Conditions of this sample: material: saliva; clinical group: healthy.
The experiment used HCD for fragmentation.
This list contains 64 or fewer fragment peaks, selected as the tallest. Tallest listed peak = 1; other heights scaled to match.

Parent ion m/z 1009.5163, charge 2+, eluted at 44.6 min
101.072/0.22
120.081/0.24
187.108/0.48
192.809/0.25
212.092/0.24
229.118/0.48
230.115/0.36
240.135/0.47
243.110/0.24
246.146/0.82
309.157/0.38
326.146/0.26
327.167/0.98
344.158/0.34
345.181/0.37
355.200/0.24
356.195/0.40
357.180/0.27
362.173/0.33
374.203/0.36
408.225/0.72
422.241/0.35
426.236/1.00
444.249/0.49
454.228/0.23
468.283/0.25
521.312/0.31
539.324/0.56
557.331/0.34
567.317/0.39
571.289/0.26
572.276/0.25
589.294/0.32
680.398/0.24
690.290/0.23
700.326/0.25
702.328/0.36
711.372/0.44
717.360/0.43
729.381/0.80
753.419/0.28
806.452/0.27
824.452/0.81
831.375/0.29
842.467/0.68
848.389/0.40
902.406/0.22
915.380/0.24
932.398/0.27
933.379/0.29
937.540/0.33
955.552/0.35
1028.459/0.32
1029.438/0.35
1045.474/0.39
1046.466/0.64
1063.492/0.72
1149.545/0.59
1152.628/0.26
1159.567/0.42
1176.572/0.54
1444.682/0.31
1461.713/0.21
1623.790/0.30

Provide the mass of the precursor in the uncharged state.
2017.018 Da, found by subtracting 1.00728 from the m/z and multiplying the difference by 2.

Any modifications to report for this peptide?
No, there is none to report.

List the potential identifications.
ASVSVLGDILGSAMQNTQNL
Confidence in the match: secure

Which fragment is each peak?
{"101.072": "Imm-Q", "187.108": "int SV", "229.118": "y2-NH3", "230.115": "int TQ", "240.135": "b3-H2O", "243.110": "int QN", "246.146": "y2", "326.146": "int QNT-H2O", "327.167": "b4-H2O", "344.158": "int QNT", "345.181": "b4", "356.195": "y3-H2O", "357.180": "y3-NH3", "374.203": "y3", "426.236": "b5-H2O", "444.249": "b5", "539.324": "b6-H2O", "557.331": "b6", "571.289": "y5-H2O", "572.276": "y5-NH3", "589.294": "y5", "700.326": "y6-NH3", "711.372": "b8-H2O", "717.360": "y6", "729.381": "b8", "824.452": "b9-H2O", "831.375": "y7-NH3", "842.467": "b9", "848.389": "y7", "902.406": "y8-NH3", "937.540": "b10-H2O", "955.552": "b10", "1045.474": "y10-H2O", "1046.466": "y10-NH3", "1063.492": "y10", "1152.628": "b13-H2O", "1176.572": "y11", "1444.682": "y14-NH3", "1461.713": "y14"}

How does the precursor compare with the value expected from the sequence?
The m/z calculates to 1009.5148, so the error is +1.5 ppm.